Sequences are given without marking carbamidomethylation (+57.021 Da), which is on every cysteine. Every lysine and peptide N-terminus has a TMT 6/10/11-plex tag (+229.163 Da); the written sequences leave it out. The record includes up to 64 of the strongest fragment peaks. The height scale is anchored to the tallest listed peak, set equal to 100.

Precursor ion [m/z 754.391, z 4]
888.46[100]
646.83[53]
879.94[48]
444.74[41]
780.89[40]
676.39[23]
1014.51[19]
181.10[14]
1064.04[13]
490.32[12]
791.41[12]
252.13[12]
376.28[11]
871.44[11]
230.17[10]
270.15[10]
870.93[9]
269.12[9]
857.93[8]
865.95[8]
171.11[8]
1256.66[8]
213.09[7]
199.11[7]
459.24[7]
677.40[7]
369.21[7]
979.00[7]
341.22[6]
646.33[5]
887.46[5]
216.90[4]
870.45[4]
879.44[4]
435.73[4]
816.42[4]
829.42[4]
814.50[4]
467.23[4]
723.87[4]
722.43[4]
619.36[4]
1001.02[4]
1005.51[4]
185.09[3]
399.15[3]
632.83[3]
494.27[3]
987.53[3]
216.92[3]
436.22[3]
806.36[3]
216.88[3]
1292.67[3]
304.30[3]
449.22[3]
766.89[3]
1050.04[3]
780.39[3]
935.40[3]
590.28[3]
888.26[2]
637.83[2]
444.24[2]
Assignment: GGDMSEEKPGNPTPTAVPDGENK (prob. 99%)
Modified residues: only the fixed ones
Elemental formula: C119[13C]12H211N30[15N]3O45S
Cleavages seen: 17 of 22
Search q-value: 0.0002
Source protein: Thioredoxin-related transmembrane protein 2 (Tmx2, Q5XIK2)
Organism: Rattus norvegicus
Order not shown by the fragments: G1-D3, S5-E6, P9-G10, P14-T15
Fragment ions:
y1 376.28
y2 490.32
y3 619.36
y4 676.39
y5 791.41
y6 888.46
y6 2+ 444.74
y7 987.53
y7 2+ 494.27
y10 1256.66
b3 459.24
b4 590.28
b6 806.36
b7 935.40
b8 1292.67
b8 2+ 646.83
b10 2+ 723.87
b11 2+ 780.89
b12 2+ 829.42
b13 2+ 879.94
b15 2+ 979.00
b16 2+ 1014.51
b17 2+ 1064.04
y6-H2O 870.45
y6-NH3 871.44
y6-H2O 2+ 435.73
y6-NH3 2+ 436.22
b8-H2O 2+ 637.83
b13-H2O 2+ 870.93
b16-H2O 2+ 1005.51
internal AV 171.11
internal PT-H2O 181.10
internal PD-CO 185.09
internal PT 199.11
internal PD 213.09
internal PTA-H2O 252.13
internal PGN 269.12
internal PTA 270.15
internal PTAV 369.21
internal PDGE 399.15
internal PGNPT 467.23
tag ion 230.17

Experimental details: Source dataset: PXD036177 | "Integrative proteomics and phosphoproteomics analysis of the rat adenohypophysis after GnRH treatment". The sample was sourced from Rattus norvegicus. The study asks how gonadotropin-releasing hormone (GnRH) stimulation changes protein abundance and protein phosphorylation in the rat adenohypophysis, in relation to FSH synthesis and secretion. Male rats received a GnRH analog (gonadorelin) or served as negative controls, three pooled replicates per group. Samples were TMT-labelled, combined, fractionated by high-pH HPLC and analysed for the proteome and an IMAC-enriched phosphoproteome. Recorded for this sample: material: adenohypophysis; multiplexed conditions: negative control and GnRH (gonadorelin) treated. Cleaved with trypsin. Spectra from Q Exactive HF, fragmentation method HCD.